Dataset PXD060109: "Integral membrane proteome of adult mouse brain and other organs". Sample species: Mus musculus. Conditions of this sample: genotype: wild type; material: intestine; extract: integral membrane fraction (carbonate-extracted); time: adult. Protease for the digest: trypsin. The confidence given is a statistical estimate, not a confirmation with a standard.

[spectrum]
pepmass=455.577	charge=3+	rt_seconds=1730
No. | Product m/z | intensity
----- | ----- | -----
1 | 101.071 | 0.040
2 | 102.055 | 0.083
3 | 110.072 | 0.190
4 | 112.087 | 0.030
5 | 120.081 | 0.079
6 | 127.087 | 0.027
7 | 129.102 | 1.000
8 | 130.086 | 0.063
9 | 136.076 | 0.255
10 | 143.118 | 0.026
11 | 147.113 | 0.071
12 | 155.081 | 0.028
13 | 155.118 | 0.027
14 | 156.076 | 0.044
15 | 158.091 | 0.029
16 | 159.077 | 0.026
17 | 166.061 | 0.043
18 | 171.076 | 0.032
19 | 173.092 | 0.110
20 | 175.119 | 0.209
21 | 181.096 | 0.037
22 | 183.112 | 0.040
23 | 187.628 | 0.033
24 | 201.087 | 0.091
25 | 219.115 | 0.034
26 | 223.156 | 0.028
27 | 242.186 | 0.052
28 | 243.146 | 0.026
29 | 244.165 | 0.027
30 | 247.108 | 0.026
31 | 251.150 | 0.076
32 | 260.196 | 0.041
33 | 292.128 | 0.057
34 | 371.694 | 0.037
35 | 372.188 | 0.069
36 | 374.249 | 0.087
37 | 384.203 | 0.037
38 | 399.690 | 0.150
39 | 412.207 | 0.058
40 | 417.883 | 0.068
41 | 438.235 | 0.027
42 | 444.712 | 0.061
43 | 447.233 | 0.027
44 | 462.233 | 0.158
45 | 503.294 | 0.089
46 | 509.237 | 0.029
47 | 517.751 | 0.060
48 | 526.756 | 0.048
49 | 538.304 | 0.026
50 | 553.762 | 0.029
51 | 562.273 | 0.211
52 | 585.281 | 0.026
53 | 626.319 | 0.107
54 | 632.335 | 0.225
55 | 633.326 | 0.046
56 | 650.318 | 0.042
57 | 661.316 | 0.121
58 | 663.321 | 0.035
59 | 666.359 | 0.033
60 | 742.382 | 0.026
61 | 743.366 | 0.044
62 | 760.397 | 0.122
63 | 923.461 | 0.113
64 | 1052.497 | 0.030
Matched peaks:
m/z 136.076: immonium Y
m/z 632.335: y5
m/z 562.273: y9²⁺
m/z 175.119: y1
m/z 462.233: y7²⁺
m/z 760.397: y6
m/z 923.461: y7
m/z 626.319: y10²⁺
m/z 503.294: y4
m/z 374.249: y3
m/z 102.055: immonium E
m/z 372.188: y6-NH3²⁺
m/z 417.883: y10³⁺
m/z 517.751: y8-H2O²⁺
m/z 242.186: b2
m/z 526.756: y8²⁺
m/z 743.366: y6-NH3
m/z 101.071: immonium Q
m/z 371.694: y6-H2O²⁺
m/z 187.628: y3²⁺
m/z 1052.497: y8
m/z 112.087: immonium R-NH3
m/z 158.091: y1-NH3
m/z 553.762: y9-NH3²⁺
m/z 243.146: y4-H2O²⁺
m/z 742.382: y6-H2O
Candidate: LKAEYQEEAKR
Est. probability: 0.99
Mods: none | Elemental formula: C59H97N17O20 | Theoretical neutral mass: 1363.7096 Da | Source protein: Desmoplakin (Dsp, E9Q557) | Location: 1342-1352 | Species: Mus musculus | Order not shown by the fragments: A9-K10